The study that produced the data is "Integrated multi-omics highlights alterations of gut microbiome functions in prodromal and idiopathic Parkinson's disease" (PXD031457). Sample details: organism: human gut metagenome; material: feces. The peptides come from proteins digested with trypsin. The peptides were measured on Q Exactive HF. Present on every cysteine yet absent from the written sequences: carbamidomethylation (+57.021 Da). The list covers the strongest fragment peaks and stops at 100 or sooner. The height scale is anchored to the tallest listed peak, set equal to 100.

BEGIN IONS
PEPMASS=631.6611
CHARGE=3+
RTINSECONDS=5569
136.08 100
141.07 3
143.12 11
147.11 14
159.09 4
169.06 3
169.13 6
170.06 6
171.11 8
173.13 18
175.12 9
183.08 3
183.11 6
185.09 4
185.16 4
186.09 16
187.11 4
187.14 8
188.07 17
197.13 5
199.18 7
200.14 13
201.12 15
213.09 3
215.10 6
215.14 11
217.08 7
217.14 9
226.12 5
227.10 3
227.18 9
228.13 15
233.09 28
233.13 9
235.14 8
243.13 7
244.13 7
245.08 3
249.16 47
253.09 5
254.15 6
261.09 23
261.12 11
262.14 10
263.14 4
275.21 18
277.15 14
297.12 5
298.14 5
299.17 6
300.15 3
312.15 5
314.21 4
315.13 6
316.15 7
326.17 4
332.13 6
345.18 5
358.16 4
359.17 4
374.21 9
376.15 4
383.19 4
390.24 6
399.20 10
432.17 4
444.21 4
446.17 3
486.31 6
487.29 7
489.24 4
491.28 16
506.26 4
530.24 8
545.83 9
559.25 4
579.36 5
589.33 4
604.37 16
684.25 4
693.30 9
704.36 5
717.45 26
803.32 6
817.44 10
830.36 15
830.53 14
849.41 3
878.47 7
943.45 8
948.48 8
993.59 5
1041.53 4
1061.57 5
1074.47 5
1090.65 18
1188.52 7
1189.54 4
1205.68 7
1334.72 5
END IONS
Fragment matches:
m/z 147.11: y(1)+
m/z 275.21: y(2)+
m/z 390.24: y(3)+
m/z 491.28: y(4)+
m/z 604.37: y(5)+
m/z 717.45: y(6)+
m/z 830.53: y(7)+
m/z 993.59: y(8)+
m/z 1090.65: y(9)+
m/z 545.83: y(9)++
m/z 1205.68: y(10)+
m/z 1334.72: y(11)+
m/z 261.09: b(2)+
m/z 332.13: b(3)+
m/z 446.17: b(4)+
m/z 559.25: b(5)+
m/z 803.32: b(7)+
m/z 187.11: y(3)-NH3++
m/z 233.09: a(2)+
m/z 297.12: internal EAN-H2O
m/z 299.17: internal ANL
m/z 315.13: internal EAN
m/z 358.16: internal LED
m/z 374.21: internal PYI
m/z 376.15: internal DPY
m/z 487.29: internal PYIL
m/z 489.24: internal DPYI
m/z 136.08: imm(Y)
Peptide: MEANLEDPYILITDKK - 0.99
Molecular formula: C84H137N19O28S; Matched intensity: 40%; Cleavages seen: 14 of 15; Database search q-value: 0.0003; Residues whose order the peaks leave open: M1-E2